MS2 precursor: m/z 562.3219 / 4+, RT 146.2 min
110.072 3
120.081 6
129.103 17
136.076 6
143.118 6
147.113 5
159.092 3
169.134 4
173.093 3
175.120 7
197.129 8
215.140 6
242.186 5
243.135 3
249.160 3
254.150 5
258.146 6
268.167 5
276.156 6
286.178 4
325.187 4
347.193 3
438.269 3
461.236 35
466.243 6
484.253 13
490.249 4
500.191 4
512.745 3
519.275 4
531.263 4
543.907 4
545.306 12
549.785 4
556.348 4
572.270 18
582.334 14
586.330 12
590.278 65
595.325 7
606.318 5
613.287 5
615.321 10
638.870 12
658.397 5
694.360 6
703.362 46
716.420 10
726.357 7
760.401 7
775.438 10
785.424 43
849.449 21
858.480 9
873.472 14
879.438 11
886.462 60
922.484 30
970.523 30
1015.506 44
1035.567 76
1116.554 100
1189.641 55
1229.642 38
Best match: LKPVILSHQM[Oxidation]LPGLLEGQEK (90%)
Mods: oxidation on M10; Formula: C101H172N26O29S; Calculated monoisotopic mass: 2245.2504 Da; Explained intensity: 30%; Backbone bonds with an ion: 9 of 19; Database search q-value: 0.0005; Order not fixed by the main ion series: L1-K2, P3-M10, G13-L14, G17-Q18
Marked peaks:
110.072 3 (imm H)
120.081 6 (n/a)
129.103 17 (y1-H2O)
136.076 6 (n/a)
143.118 6 (n/a)
147.113 5 (y1)
159.092 3 (n/a)
169.134 4 (n/a)
173.093 3 (n/a)
175.120 7 (n/a)
197.129 8 (n/a)
215.140 6 (n/a)
242.186 5 (b2)
243.135 3 (n/a)
249.160 3 (n/a)
254.150 5 (n/a)
258.146 6 (y2-H2O)
268.167 5 (internal LPG)
276.156 6 (y2)
286.178 4 (n/a)
325.187 4 (n/a)
347.193 3 (n/a)
438.269 3 (n/a)
461.236 35 (y4)
466.243 6 (internal LSHQ)
484.253 13 (n/a)
490.249 4 (n/a)
500.191 4 (internal SHQM[Oxidation])
512.745 3 (n/a)
519.275 4 (n/a)
531.263 4 (n/a)
543.907 4 (n/a)
545.306 12 (n/a)
549.785 4 (n/a)
556.348 4 (n/a)
572.270 18 (y5-H2O)
582.334 14 (b10(2+))
586.330 12 (n/a)
590.278 65 (y5)
595.325 7 (n/a)
606.318 5 (n/a)
613.287 5 (n/a)
615.321 10 (n/a)
638.870 12 (b11(2+))
658.397 5 (n/a)
694.360 6 (n/a)
703.362 46 (y6)
716.420 10 (n/a)
726.357 7 (n/a)
760.401 7 (n/a)
775.438 10 (n/a)
785.424 43 (n/a)
849.449 21 (n/a)
858.480 9 (n/a)
873.472 14 (y8)
879.438 11 (n/a)
886.462 60 (n/a)
922.484 30 (n/a)
970.523 30 (y9)
1015.506 44 (n/a)
1035.567 76 (n/a)
1116.554 100 (n/a)
1189.641 55 (n/a)
1229.642 38 (n/a)
Likely co-fragmented peptide: GLTAILTETSTLHAEK/3 at m/z 562.31, with y3 347.193, y4 484.253, y8 886.462, y9 1015.506, y10 1116.554, y11 1229.642

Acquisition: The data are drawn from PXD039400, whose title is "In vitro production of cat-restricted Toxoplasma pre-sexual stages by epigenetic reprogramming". The study's record names Homo sapiens and Toxoplasma gondii RH. The sample: strain: RH AP2XII-1 mAID / AP2XI-2 mAID; material: infected human foreskin fibroblast cells; genotype: AP2XII-1 and AP2XI-2 conditional double knockdown (auxin-inducible degron); treatment: indole-3-acetic acid (AP2 depletion); time: 48 h; medium: DMEM with 10% fetal bovine serum. Digest: trypsin. The measurements were made on Q Exactive HF.